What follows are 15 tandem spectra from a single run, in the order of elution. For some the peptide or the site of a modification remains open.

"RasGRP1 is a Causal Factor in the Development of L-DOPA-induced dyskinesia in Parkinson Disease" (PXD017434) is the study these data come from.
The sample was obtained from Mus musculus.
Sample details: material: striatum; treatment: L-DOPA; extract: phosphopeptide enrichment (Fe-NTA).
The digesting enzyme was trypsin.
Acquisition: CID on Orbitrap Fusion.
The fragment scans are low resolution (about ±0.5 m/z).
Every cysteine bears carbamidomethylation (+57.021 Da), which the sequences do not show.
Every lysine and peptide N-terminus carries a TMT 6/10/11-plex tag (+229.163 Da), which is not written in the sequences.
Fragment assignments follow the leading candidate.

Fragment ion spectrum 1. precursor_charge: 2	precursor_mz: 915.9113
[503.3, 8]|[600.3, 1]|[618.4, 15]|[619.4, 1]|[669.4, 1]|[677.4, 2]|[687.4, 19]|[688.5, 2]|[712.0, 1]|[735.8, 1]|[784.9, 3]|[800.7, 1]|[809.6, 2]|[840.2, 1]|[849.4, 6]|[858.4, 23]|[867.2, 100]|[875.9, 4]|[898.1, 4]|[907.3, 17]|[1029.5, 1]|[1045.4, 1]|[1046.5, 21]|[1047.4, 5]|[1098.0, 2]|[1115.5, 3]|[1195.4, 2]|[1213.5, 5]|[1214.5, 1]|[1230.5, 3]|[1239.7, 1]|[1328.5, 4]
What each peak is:
1046.5 → y7
1213.5 → y8 +S[Phospho]
1328.5 → y9 +D
503.3 → b3 +GTD
618.4 → b4 +D
1239.7 → b7 +S[Phospho]PK
677.4 → b8++ +N
784.9 → b10++ +SQ
849.4 → b11++ +E
1115.5 → y8-H3PO4
1230.5 → y9-H3PO4
600.3 → b4-H2O
687.4 → b5-H3PO4
867.2 → precursor-H3PO4++
619.4 → b4 iso1
688.5 → b5-H3PO4 iso1
1047.4 → y7 iso1
1214.5 → y8 iso1
Peptide call: GTDDS[Phospho]PKNSQED, confident, 98%
Neutral mass: 1829.808 Da

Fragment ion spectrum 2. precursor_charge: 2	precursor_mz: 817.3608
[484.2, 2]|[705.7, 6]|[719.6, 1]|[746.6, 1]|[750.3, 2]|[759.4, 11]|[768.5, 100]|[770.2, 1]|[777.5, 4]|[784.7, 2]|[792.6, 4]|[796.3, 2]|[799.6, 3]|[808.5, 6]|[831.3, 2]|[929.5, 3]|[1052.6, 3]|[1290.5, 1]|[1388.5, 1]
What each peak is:
705.7 → y7
1052.6 → y10 +TMD
929.5 → b6
484.2 → b3-H3PO4
796.3 → b5-H2O
831.3 → b6-H3PO4
1290.5 → b11-H3PO4
768.5 → precursor-H3PO4++
808.5 → precursor-H2O++
Peptide call: QGS[Phospho]TMDGTTAEAR, possible, 60%
Neutral mass: 1632.707 Da

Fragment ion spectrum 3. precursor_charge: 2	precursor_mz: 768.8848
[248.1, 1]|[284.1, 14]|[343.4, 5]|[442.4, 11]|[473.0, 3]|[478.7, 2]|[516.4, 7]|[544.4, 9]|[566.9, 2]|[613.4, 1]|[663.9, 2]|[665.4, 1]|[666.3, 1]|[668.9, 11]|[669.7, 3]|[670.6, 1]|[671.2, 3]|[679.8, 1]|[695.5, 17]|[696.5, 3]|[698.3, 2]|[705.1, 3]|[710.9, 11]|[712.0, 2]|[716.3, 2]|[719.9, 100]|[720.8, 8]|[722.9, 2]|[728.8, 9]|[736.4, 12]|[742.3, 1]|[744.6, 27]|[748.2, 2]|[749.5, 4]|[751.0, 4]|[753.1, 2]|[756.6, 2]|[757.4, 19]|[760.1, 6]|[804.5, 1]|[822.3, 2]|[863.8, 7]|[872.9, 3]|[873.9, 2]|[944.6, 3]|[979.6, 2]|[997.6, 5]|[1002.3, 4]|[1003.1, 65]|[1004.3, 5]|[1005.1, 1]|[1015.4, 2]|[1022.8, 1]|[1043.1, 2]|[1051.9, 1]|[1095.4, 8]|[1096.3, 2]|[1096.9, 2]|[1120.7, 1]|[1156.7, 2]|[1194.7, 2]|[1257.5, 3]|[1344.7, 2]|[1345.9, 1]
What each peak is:
744.6 → y7
1095.4 → y10 +PSS[Phospho]
1194.7 → y11 +V
343.4 → b1 +I
442.4 → b2 +V
997.6 → y10-H3PO4
695.5 → b5-H3PO4
1022.8 → b8-H3PO4
719.9 → precursor-H3PO4++
760.1 → precursor-H2O++
696.5 → b5-H3PO4 iso1
1096.3 → y10 iso1
Peptide call: IVPSS[Phospho]PTEQGGR, unlikely, 35%; or IVPS[Phospho]SPTEQGGR, unlikely, 5%
Neutral mass: 1535.755 Da

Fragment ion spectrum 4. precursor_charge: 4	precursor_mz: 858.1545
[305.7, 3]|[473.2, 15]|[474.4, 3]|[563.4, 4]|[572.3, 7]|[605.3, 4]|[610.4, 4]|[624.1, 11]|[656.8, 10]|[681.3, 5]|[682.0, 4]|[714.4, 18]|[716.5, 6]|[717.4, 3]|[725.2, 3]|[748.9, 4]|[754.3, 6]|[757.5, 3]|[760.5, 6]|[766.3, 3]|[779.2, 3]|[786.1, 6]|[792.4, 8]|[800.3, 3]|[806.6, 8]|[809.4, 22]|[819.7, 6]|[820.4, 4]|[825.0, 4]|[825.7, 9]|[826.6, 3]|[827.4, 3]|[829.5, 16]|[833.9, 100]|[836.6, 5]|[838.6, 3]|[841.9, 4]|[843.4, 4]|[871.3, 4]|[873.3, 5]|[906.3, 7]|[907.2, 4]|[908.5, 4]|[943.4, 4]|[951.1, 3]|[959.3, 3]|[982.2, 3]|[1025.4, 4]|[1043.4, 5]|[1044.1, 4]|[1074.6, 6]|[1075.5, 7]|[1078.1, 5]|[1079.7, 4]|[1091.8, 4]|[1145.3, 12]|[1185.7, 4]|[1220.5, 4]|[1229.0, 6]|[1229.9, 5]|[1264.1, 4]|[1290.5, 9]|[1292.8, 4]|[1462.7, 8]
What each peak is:
473.2 → y2 +PK
610.4 → y3 +H
305.7 → y3++
806.6 → y5 +PV
656.8 → y15+++
714.4 → y17+++ +GD
716.5 → b5
1074.6 → b8 +NED
1290.5 → b10 +TN[Deamidated]
1462.7 → b12 +GD
760.5 → b13++ +G
1229.0 → b21++
624.1 → y15-H3PO4+++
833.9 → precursor-H3PO4++++
474.4 → y2 iso1
Peptide call: AVSNDNEDTN[Deamidated]GDGVHEITSRDS[Phospho]PVHPK, likely, 75%; or AVSN[Deamidated]DNEDTNGDGVHEITSRDS[Phospho]PVHPK, unlikely, 10%
Protein match: Jouberin (Ahi1, Q8K3E5); Neutral mass: 3428.589 Da

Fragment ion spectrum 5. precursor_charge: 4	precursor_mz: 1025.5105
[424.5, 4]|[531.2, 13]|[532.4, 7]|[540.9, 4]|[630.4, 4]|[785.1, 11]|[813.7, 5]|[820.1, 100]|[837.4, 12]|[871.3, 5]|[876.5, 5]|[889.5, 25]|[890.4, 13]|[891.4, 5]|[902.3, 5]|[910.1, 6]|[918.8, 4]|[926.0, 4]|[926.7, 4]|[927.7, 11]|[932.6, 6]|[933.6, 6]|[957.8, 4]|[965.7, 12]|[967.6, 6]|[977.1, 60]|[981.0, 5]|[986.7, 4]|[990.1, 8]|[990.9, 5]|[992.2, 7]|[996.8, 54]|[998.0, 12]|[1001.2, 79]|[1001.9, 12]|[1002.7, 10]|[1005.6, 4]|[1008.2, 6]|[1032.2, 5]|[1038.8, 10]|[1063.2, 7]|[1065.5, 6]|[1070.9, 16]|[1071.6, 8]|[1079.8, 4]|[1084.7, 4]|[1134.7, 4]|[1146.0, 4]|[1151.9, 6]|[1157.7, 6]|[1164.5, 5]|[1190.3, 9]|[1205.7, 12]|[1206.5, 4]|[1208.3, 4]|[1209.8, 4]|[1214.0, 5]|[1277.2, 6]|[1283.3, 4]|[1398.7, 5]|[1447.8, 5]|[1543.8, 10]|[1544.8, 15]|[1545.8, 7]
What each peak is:
889.5 → y6
837.4 → y12++
1001.9 → y15++ +AEE
820.1 → y17+++ +PK
1190.3 → y29+++
531.2 → b3 +EGD
1205.7 → b11
1070.9 → b26+++
1543.8 → b15-H3PO4
1001.2 → precursor-H3PO4++++
890.4 → y6 iso1
1206.5 → b11 iso1
Peptide call: EGDGSATTDAAPATS[Phospho]PKAEEPSKAGDAPSEEK isolated at M+1, likely, 65%; or EGDGSATTDAAPAT[Phospho]SPKAEEPSKAGDAPSEEK isolated at M+1, unlikely, 10%
Neutral mass: 4098.013 Da (M+1 peak)

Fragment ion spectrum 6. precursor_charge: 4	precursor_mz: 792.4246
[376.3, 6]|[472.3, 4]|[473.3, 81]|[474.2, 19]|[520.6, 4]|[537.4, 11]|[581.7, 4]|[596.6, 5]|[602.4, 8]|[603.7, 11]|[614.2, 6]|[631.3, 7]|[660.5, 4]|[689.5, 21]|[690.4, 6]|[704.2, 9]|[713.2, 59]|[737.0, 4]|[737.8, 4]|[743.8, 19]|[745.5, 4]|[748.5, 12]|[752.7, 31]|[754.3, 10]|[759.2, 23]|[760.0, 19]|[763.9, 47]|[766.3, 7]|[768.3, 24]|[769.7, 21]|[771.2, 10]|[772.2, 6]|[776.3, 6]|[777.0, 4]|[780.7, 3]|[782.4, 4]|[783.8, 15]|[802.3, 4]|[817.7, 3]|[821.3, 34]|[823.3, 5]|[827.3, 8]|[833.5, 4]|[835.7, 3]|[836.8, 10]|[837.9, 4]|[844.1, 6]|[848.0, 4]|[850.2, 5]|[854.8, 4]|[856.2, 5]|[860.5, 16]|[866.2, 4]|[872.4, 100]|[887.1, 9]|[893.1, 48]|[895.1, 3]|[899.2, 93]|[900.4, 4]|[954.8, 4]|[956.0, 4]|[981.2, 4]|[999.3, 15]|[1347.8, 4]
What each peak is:
376.3 → y1 +K
473.3 → y2 +P
602.4 → y3 +E
689.5 → y4 +S
537.4 → y8++
713.2 → y11++ +PSS[Phospho]
748.5 → y12++ +A
981.2 → y17++
603.7 → b7++
752.7 → b10++ +PTV
836.8 → b12++ +PA
872.4 → b13++ +A
769.7 → b18+++
783.8 → y13++ or y14-H3PO4++
768.3 → precursor-H3PO4++++
474.2 → y2 iso1
690.4 → y4 iso1
Peptide call: HSNLKPAPTVPAAPSS[Phospho]PDATSEPK, likely, 70%; or HSNLKPAPTVPAAPS[Phospho]SPDATSEPK, unlikely, 15%; or HSNLKPAPTVPAAPSSPDAT[Phospho]SEPK, unlikely, 5%
Protein match: Cell cycle exit and neuronal differentiation protein 1 (Cend1, Q9JKC6); Neutral mass: 3165.669 Da

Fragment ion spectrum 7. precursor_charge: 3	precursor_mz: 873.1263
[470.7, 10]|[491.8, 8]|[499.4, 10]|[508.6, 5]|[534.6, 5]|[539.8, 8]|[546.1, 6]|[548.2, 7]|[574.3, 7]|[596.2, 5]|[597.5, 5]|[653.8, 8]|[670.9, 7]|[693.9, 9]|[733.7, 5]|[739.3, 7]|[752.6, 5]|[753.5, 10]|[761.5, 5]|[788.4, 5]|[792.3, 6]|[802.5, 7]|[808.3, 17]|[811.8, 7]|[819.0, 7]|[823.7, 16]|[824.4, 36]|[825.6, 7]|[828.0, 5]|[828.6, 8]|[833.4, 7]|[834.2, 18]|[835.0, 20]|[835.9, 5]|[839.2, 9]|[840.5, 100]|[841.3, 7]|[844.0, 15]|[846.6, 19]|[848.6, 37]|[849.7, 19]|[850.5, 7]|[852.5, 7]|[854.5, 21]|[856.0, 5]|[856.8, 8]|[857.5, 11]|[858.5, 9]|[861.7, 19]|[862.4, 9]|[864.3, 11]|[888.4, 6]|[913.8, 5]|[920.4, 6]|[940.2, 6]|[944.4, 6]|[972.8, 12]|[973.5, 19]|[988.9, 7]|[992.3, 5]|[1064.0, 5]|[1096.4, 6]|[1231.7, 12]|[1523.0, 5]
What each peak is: none
Peptide call: no reliable match
Neutral mass: 2616.357 Da

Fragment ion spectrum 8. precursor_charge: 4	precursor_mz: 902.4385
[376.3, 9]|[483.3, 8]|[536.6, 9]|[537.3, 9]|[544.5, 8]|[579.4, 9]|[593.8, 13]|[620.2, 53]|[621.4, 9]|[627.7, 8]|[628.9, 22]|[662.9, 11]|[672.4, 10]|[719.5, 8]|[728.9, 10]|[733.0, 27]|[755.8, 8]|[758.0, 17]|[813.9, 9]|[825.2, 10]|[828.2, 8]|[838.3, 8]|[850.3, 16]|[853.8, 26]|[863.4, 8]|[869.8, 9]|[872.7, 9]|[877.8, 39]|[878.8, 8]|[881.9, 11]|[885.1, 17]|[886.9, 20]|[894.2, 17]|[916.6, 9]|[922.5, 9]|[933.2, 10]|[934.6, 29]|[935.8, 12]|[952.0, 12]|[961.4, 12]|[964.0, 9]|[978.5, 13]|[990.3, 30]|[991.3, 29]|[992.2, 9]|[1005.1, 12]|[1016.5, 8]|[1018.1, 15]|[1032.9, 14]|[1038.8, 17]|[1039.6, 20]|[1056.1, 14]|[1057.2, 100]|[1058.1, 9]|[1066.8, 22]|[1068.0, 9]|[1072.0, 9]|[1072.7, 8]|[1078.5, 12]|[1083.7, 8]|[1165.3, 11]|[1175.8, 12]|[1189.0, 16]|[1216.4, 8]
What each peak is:
376.3 → y1 +K
620.2 → y3 +ED
719.5 → y4 +V
1038.8 → y14++
1072.7 → b8
628.9 → b10++ +LA
672.4 → b11++ +S
1083.7 → y16-H3PO4++
877.8 → precursor-H3PO4++++
Peptide call: STHSSTELLASMGSVDETKEN[Deamidated]GS[Phospho]VEDK, likely, 80%
Neutral mass: 3605.725 Da

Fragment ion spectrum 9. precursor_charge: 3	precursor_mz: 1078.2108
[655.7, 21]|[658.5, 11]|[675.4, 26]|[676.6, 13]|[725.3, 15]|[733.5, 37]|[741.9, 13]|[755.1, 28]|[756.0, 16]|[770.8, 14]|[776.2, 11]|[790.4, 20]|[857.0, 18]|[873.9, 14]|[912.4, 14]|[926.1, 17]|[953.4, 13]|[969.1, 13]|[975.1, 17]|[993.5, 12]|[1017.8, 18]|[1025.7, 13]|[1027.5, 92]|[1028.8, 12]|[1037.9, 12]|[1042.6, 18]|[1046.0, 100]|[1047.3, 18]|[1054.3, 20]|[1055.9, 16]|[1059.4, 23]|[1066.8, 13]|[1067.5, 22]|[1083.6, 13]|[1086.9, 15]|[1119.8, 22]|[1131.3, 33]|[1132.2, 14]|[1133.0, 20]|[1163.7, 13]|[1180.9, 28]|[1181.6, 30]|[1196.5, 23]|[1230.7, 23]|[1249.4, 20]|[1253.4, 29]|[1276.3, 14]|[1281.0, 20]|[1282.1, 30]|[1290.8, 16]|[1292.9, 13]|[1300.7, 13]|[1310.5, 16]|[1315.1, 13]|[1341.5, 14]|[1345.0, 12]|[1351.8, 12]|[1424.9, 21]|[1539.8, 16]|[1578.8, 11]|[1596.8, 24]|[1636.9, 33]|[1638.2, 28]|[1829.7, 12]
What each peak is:
675.4 → y4
1539.8 → y11
1636.9 → y12 +P
1067.5 → b7
1196.5 → b8 +E
1596.8 → b12
1027.5 → b16++
733.5 → b11-H2O++
1578.8 → b12-H2O
1230.7 → b20-H3PO4++
912.4 → b6-H2O or b14++
1083.6 → y7 or y17++
1046.0 → precursor-H3PO4+++
676.6 → y4 iso1
Peptide call: WIEGTNHEISSLPETEPLQS[Phospho]PTTK, probable, 95%
Protein match: Rap1 GTPase-activating protein 1 (Rap1gap, A2ALS5); Neutral mass: 3231.611 Da

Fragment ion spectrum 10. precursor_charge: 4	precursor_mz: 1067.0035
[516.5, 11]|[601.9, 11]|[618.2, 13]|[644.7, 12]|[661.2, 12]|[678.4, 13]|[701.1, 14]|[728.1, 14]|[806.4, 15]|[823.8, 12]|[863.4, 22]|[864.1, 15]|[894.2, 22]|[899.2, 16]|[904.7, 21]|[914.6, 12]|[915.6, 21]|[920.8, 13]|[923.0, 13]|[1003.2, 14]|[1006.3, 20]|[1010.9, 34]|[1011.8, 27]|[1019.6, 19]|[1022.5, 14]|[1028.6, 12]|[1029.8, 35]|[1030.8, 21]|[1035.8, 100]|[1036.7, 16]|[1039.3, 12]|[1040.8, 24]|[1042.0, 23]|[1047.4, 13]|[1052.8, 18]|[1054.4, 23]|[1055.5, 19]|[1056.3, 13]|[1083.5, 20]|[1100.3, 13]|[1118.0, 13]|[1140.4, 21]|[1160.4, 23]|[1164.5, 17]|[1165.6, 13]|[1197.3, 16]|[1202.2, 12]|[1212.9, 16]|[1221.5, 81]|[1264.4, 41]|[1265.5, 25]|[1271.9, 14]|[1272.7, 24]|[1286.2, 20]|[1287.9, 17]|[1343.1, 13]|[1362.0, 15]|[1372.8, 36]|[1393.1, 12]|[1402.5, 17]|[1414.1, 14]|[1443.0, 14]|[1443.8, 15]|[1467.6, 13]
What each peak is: none
Peptide call: unassigned
Neutral mass: 4263.985 Da

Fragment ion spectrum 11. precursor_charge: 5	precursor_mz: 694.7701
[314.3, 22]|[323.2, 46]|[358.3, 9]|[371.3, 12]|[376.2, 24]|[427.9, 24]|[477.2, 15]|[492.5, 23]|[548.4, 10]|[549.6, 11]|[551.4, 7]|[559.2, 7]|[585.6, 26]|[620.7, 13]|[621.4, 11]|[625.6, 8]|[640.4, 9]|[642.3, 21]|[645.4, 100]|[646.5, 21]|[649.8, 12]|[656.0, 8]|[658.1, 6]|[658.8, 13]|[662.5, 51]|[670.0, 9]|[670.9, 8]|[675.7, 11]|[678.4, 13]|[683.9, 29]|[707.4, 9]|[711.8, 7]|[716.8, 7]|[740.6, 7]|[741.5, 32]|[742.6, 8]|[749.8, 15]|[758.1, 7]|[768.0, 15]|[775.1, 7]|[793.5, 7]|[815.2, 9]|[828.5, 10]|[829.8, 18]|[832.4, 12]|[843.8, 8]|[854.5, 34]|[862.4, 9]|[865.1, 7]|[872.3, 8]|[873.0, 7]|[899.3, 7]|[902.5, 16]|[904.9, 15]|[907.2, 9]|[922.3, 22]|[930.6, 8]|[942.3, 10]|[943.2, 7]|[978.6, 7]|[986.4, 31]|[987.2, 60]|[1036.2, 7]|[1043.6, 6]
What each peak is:
376.2 → y1 +K
477.2 → y2 +T
548.4 → y3 +A
645.4 → y4 +P
323.2 → y4++
749.8 → y13++
768.0 → y20+++
642.3 → b4
741.5 → b5 +V
854.5 → b6 +I
902.5 → b14++
986.4 → b16++ +PA
646.5 → y4 iso1
742.6 → b5 iso1
Peptide call: AELVVIEDAAT[Phospho]PREPAPLN[Deamidated]GSAAELPATK, probable, 90%
Protein match: Paralemmin-1 (Palm, Q9Z0P4); Neutral mass: 3468.814 Da

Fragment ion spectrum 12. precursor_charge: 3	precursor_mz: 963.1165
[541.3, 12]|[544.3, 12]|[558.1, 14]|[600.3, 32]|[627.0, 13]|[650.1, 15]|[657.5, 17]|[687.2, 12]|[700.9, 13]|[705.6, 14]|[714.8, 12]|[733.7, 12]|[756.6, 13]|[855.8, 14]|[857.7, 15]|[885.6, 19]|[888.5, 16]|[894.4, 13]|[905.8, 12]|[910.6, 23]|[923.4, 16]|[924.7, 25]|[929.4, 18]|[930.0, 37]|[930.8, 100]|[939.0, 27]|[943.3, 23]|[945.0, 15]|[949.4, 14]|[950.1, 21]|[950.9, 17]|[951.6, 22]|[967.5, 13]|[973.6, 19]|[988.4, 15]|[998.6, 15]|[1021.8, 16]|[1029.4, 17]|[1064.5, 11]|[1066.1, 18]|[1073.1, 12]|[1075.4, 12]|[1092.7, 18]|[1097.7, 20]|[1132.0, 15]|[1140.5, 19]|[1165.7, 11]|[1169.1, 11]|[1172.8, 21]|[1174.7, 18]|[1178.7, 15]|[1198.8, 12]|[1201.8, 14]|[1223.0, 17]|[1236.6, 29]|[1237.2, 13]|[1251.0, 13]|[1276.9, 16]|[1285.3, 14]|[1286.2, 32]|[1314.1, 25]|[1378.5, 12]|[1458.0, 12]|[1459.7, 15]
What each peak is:
657.5 → y7
756.6 → y8 +V
973.6 → y10 +GC
600.3 → y12++ +PE
894.4 → y18++
1066.1 → b19++
930.0 → precursor-H3PO4+++
Peptide call: GAASS[Phospho]TDSLDTLSN[Deamidated]GPEGCVVAAVAAR isolated at M+1, likely, 65%
Neutral mass: 2886.328 Da (M+1 peak)

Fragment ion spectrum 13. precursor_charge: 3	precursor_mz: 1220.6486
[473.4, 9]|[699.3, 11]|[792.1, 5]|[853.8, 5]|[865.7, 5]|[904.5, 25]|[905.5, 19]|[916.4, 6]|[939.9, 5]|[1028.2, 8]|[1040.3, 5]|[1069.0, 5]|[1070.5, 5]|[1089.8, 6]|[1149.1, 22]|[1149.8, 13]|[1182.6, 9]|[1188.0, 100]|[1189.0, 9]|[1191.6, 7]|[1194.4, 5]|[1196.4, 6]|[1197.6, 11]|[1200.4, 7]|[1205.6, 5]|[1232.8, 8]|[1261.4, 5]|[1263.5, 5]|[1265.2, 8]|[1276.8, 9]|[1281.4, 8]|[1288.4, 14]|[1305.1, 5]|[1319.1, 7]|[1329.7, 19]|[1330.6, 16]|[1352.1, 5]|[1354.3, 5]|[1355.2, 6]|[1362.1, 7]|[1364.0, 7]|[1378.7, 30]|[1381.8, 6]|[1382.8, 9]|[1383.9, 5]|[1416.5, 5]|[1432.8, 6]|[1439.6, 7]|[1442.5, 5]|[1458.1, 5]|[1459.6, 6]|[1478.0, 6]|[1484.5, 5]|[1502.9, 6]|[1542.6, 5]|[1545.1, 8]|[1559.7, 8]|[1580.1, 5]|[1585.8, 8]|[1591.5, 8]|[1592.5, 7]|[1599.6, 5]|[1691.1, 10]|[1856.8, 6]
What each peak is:
473.4 → y2 +PK
1149.1 → y20++
1232.8 → y21++ +S[Phospho]
1281.4 → y22++ +P
1329.7 → y23++ +P
904.5 → b6
1459.6 → b11
1182.6 → b19++
1089.8 → b18-H3PO4++
1545.1 → b28-H3PO4++
1378.7 → y24++ or b24-H2O++
1188.0 → precursor-H3PO4+++
Peptide call: GLDFEIPPPS[Phospho]PPLNLHELSGPAEGTPLTPK isolated at M+1, unlikely, 30%; or GLDFEIPPPSPPLNLHELSGPAEGT[Phospho]PLTPK isolated at M+1, unlikely, 25%; or GLDFEIPPPSPPLNLHELSGPAEGTPLT[Phospho]PK isolated at M+1, unlikely, 15%
Neutral mass: 3658.924 Da (M+1 peak)

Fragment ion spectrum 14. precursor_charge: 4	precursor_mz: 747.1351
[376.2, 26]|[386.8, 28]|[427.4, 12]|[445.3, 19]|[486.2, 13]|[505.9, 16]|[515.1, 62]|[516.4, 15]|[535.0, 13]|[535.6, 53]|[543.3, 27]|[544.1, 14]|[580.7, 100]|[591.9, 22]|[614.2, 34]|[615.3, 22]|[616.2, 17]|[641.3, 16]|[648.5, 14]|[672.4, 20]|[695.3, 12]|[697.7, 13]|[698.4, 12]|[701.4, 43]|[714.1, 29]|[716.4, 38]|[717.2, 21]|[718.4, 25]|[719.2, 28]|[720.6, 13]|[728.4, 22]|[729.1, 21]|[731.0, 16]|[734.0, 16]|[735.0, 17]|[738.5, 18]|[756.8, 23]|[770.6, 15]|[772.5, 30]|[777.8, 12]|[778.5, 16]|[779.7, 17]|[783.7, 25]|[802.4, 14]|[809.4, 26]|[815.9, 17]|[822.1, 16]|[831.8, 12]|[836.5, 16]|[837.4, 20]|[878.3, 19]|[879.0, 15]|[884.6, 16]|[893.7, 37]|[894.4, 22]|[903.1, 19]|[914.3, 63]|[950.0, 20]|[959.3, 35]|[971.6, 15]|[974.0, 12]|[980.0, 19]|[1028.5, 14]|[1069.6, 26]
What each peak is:
376.2 → y1 +K
543.3 → y2 +S[Phospho]
614.2 → y3 +A
701.4 → y4 +S
1069.6 → y8
591.9 → y9++ +L
648.5 → y10++ +I
720.6 → y12++ +GS
914.3 → y16++
641.3 → b4
772.5 → b5 +M
1028.5 → b7 +QQ
802.4 → b13++
959.3 → b16++ +SIL
445.3 → y2-H3PO4
516.4 → y3-H3PO4
971.6 → y8-H3PO4
893.7 → b15-H2O++
716.4 → y5-H3PO4 or b11++
Peptide call: AVQLMQQMANSN[Deamidated]GSILPSALSAS[Phospho]K, likely, 70%; or AVQLMQQMAN[Deamidated]SNGSILPSALSAS[Phospho]K, unlikely, 15%
Neutral mass: 2984.511 Da

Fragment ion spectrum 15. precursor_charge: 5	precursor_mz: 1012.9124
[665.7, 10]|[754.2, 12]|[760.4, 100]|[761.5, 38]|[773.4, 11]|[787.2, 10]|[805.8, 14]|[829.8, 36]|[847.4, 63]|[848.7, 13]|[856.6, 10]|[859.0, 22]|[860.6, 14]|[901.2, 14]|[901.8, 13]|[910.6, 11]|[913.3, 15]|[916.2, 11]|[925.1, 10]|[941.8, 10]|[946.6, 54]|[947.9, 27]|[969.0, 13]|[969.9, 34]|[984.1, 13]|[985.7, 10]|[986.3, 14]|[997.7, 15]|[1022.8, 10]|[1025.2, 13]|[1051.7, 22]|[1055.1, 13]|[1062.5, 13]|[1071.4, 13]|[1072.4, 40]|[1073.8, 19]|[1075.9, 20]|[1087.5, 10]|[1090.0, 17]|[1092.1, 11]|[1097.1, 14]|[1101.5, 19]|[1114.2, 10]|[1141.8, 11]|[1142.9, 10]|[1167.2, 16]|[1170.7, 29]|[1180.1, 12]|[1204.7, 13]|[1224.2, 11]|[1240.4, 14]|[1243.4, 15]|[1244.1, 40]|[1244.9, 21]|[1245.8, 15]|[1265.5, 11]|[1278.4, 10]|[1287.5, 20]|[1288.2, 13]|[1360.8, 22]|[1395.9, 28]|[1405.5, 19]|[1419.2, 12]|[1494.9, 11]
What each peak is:
760.4 → y5
847.4 → y6 +S
946.6 → y7 +V
1170.7 → y20++
1244.1 → y21++ +F
856.6 → b11++
913.3 → b12++ +L
969.9 → b13++ +L
1360.8 → b20++
1287.5 → b19++ or y22++
761.5 → y5 iso1
Peptide call: TQEPAEPQKDELLGFTDQSFS[Phospho]PEDAESLSVLSVVSPDTAK isolated at M+1, possible, 55%; or TQEPAEPQKDELLGFTDQSFSPEDAESLS[Phospho]VLSVVSPDTAK isolated at M+1, unlikely, 5%; or TQEPAEPQKDELLGFTDQSFSPEDAES[Phospho]LSVLSVVSPDTAK isolated at M+1, unlikely, 5%; or TQEPAEPQKDELLGFTDQS[Phospho]FSPEDAESLSVLSVVSPDTAK isolated at M+1, unlikely, 5%
Neutral mass: 5059.526 Da (M+1 peak)